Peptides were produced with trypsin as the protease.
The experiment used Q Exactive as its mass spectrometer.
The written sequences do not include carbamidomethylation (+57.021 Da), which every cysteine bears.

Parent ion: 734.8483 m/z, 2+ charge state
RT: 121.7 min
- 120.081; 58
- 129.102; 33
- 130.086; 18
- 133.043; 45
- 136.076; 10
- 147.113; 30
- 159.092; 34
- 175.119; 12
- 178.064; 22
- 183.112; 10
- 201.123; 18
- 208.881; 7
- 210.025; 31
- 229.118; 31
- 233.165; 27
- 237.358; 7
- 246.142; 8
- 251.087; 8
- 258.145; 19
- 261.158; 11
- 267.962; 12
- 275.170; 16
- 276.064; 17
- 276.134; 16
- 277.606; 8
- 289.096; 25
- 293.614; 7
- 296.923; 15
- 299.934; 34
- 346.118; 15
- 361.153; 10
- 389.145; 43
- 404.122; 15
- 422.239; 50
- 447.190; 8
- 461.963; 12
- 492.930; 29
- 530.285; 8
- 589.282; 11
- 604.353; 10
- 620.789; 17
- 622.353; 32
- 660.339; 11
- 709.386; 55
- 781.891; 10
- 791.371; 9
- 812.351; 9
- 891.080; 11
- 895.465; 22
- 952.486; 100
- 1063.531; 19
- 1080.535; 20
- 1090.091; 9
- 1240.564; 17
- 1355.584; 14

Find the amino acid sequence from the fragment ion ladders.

The precursor ion at m/z 734.8483 carries charge 2+, so its neutral mass is 1467.682 Da.

y-ion series, C-terminus onward, starting at 19.018 (water plus a proton):
y1 147.113: +128.095 = K
y2 275.170: +128.057 = Q
y3 422.239: +147.069 = F
y5 622.353: +200.114 = a mass that would fit L/I + S, or T + V
y6 709.386: +87.033 = S
y7 895.465: +186.079 = W
y8 952.486: +57.021 = G
y9 1080.535: +128.049 = Q
y10 1240.564: +160.029 = C(+57.02)
y11 1355.584: +115.020 = D
End of the y ladder to MH+: 113.11 = L/I

b series (read from the N-terminus; start 1.007, a proton):
b2 229.118: +228.111 = a mass that would fit D + L/I, or E + V, or M + P
b3 389.145: +160.027 = C(+57.02)

Reading, N- to C-terminus: LDCQGWS[gap 200.114]FQK (unresolved stretches are given as masses). Each L may be isoleucine.

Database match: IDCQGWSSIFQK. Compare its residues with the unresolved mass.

200.114 Da is SI, whose residues add up to 200.116.
The whole peptide comes to 1467.682 Da, against 1467.682 measured.

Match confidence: almost certain
Fragment matches:
m/z 147.113: y1
m/z 275.170: y2
m/z 422.239: y3
m/z 622.353: y5
m/z 709.386: y6
m/z 895.465: y7
m/z 952.486: y8
m/z 1080.535: y9
m/z 1240.564: y10
m/z 620.789: y10^2+
m/z 1355.584: y11
m/z 229.118: b2
m/z 389.145: b3
m/z 129.102: y1-H2O
m/z 130.086: y1-NH3
m/z 258.145: y2-NH3
m/z 201.123: a2
m/z 361.153: a3
m/z 233.165: internal-IF-CO
m/z 261.158: internal-IF
m/z 276.064: internal-DC
m/z 276.134: internal-FQ
m/z 289.096: internal-CQ
m/z 346.118: internal-CQG
m/z 404.122: internal-DCQ
m/z 120.081: Imm-F
m/z 133.043: Imm-C(cam)
m/z 159.092: Imm-W